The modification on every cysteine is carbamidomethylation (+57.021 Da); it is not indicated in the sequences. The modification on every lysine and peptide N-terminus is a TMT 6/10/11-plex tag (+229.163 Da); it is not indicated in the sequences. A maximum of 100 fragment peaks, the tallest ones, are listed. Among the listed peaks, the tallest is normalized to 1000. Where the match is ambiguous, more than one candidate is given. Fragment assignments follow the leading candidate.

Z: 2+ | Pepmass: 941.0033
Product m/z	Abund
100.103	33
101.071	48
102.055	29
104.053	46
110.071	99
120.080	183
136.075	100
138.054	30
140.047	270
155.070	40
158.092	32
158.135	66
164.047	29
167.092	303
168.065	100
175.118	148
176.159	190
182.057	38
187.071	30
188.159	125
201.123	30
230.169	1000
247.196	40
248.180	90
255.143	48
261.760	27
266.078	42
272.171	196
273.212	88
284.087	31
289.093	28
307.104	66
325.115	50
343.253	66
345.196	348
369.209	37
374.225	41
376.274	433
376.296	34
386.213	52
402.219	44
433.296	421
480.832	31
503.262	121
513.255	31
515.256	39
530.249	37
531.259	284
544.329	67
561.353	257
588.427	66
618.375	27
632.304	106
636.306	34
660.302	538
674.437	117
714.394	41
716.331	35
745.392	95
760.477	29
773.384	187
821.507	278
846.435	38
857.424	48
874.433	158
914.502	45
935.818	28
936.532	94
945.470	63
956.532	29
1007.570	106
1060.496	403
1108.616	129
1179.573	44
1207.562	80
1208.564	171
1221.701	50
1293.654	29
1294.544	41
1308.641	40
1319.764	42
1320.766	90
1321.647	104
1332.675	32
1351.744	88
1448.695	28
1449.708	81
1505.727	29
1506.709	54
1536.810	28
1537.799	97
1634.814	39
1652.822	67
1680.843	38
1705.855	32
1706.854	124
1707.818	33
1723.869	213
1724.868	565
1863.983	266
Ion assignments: 101.07 [imm. Q]; 102.06 [imm. E]; 120.08 [imm. F]; 187.07 [internal GE]; 230.17 [whole tag]; 345.20 [b1]; 374.23 [a2]; 376.27 [y1]; 402.22 [b2]; 433.30 [y2]; 503.26 [a3]; 531.26 [b3]; 544.33 [y3-NH3]; 561.35 [y3]; 632.30 [a4]; 660.30 [b4]; 674.44 [y4]; 745.39 [a5]; 773.38 [b5]; 821.51 [y5]; 846.44 [a6]; 874.43 [b6]; 936.53 [y6]; 945.47 [b7]; 1007.57 [y7]; 1060.50 [b8]; 1108.62 [y8]; 1179.57 [a9]; 1207.56 [b9]; 1221.70 [y9]; 1448.70 [b11]; 1505.73 [b12]; 1536.81 [y12]
Top candidate: DGEEITADFLQGK
Confidence in the match: firm, 99%
Modifications: only the fixed ones | Elemental formula: C77[13C]8H135N17[15N]2O28 | Theoretical neutral mass: 1879.9933 Da | Precursor error: -0.7 ppm | Bonds covered: 12 of 12 | Protein match: FAD-dependent oxidoreductase (NEMVEDRAFT_v1g89573, A7RQ00) | Organism: Nematostella vectensis | Observed mass: 1879.992 Da

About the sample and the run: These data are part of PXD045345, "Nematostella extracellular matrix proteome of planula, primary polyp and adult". The sample under study is from Nematostella vectensis. Conditions of this sample: material: decellularized mesoglea (extracellular matrix). The peptides come from proteins digested with trypsin. Spectra from Q Exactive.